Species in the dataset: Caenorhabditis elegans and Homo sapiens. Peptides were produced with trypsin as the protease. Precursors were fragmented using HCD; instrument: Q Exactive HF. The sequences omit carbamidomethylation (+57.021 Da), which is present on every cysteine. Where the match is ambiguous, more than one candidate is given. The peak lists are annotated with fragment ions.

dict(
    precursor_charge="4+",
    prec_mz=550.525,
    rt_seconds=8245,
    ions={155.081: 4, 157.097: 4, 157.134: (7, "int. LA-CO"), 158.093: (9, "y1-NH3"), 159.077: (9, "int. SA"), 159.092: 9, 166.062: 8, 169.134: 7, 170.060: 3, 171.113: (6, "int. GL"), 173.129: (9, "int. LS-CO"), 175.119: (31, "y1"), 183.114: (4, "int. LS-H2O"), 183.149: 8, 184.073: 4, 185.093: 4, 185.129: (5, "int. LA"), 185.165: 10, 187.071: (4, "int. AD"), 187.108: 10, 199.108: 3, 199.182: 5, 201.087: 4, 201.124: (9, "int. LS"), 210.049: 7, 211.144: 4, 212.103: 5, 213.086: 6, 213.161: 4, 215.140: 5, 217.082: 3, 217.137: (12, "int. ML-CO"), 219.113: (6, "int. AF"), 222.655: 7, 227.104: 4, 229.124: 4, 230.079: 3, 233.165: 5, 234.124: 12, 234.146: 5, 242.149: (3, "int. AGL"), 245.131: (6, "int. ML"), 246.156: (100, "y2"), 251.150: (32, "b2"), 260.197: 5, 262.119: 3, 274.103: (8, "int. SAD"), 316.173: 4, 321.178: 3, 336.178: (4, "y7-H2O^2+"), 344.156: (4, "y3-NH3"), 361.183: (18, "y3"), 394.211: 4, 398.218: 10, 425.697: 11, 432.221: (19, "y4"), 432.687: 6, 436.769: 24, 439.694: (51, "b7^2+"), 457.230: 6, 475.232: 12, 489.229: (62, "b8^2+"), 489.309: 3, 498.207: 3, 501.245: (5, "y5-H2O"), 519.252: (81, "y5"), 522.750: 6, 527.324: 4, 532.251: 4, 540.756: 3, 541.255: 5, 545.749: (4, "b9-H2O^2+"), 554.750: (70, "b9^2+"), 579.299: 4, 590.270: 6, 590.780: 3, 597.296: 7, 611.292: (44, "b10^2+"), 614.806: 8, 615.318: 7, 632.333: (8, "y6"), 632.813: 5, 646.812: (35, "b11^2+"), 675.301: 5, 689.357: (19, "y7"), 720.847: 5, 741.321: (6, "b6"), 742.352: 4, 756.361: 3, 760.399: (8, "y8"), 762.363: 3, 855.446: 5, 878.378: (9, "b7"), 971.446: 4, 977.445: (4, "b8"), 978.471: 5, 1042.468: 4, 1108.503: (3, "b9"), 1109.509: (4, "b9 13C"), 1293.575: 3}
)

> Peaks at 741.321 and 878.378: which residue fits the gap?
Here the gap is 137.057, a match for histidine (H) with its residue mass of 137.059.

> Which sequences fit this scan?
IHM[Oxidation]IDDHVMLAFAGLSADAR (near certain)

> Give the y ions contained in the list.
y1, y2, y3, y4, y5, y6, y7 and y8.

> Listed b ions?
b2, b6, b7, b8, b9, b10 and b11.

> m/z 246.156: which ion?
The peak at m/z 246.156 is y2: the last 2 residues (AR), charge 1+.